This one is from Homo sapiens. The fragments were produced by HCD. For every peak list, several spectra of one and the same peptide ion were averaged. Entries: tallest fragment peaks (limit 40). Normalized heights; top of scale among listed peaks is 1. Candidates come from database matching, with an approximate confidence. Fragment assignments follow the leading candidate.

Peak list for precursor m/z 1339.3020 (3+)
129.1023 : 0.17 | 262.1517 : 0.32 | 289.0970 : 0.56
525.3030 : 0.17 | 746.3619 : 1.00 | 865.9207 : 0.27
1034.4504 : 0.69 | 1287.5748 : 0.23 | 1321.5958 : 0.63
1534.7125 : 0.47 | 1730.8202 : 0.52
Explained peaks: y2+ +SR (262.1517); y7+ (746.3619); y9+ +C(cam)Q (1034.4504); y12+ +STV (1321.5958); y15+ +GGV (1534.7125); y17+ +PV (1730.8202); y17++ (865.9207); b2+ +C(cam)Q (289.0970); b12+ (1287.5748); int. PLGGIS (525.3030)
Candidates, best first:
1) C(cam)QPLGGISSVC(cam)QPVGGISTVC(cam)QPVGGVSTVC(cam)QPAC(cam)GVSR: 0.60